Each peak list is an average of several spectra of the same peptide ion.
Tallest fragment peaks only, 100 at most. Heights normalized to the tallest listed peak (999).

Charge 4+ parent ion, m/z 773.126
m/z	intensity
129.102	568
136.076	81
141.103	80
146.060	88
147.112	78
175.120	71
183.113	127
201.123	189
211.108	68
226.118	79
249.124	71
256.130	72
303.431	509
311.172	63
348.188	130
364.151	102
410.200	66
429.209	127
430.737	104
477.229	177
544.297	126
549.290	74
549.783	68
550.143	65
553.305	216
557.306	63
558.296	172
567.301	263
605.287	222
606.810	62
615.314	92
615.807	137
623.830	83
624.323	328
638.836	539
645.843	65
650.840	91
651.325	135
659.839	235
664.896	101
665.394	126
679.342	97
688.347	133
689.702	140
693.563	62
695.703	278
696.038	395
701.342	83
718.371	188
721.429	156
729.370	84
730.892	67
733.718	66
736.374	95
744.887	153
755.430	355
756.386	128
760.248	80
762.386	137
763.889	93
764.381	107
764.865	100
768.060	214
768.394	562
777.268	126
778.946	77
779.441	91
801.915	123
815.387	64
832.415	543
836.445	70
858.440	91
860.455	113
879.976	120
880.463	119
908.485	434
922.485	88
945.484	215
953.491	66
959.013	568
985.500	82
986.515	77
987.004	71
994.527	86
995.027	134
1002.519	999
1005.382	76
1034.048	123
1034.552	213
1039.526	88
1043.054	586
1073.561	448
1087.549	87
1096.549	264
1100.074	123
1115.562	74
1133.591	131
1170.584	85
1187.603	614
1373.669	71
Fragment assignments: 175.120 -> y1, 664.896 -> y13++, 721.429 -> y14++, 778.946 -> y15++, 836.445 -> y16++, 879.976 -> y17++, 908.485 -> y18++, 959.013 -> y19++, 994.527 -> y20++, 1043.054 -> y21++, 695.703 -> y21+++, 777.268 -> b7, 1005.382 -> b9, 1034.048 -> y21-H2O++, 1034.552 -> y21-NH3++, 211.108 -> b2-NH3, 760.248 -> b7-NH3, 665.394 -> y13++ 13C, 696.038 -> y21+++ 13C, 779.441 -> y15++ 13C, 880.463 -> y17++ 13C, 995.027 -> y20++ 13C
Putative IDs:
#1 QVDDGDM[Oxidation]IN[Deamidated]PATGSDDLGGTRASIGNVKLR | 0.90
Modified residues: oxidation on M7 and deamidation on N9; Molecular formula: C125H209N39O50S; Theoretical neutral mass: 3088.4731 Da; Residues the ladder does not order: Q1-M7, I8-N9, G18-L29

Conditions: The specimen is from Escherichia coli. Method used for fragmentation: HCD.